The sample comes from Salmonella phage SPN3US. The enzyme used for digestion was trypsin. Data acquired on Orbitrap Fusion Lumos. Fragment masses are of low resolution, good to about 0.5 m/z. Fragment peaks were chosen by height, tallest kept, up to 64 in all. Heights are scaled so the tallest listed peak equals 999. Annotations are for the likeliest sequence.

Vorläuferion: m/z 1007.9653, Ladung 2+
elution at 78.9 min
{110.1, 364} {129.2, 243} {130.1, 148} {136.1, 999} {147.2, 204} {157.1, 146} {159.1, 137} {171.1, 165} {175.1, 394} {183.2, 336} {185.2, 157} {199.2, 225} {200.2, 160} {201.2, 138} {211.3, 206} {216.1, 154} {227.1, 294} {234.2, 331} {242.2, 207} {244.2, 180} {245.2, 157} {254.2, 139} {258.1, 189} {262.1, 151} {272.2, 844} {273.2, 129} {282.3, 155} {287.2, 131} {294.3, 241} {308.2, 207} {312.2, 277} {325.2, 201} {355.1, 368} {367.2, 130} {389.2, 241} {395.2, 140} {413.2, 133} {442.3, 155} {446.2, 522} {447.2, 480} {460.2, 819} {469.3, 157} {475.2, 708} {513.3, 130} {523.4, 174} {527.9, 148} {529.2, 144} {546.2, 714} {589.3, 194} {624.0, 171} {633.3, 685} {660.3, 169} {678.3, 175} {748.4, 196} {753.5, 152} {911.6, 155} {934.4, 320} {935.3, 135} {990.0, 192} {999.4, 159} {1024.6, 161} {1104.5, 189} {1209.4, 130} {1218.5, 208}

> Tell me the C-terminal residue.
Arginine, R.

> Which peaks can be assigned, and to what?
136.1 imm Y; 633.3 y5; 446.2 b4; 175.1 y1; 110.1 imm H; 934.4 y7; 389.2 b3; 1218.5 y10; 748.4 y6; 1104.5 y9; 678.3 y11^2; 660.3 b6; 262.1 y2; 157.1 y1-18; 159.1 imm W; 935.3 y7 M+1

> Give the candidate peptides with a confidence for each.
- (-17.03)-QNYGLTHNGIWDWGQSR [confident]

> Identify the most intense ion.
The peak at m/z 136.1 belongs to imm Y, i.e. the immonium ion of tyrosine.

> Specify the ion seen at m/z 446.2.
What appears at m/z 446.2 is b4, namely the first 4 residues (QNYG), charge 1+.

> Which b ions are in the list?
b3, b4 and b6.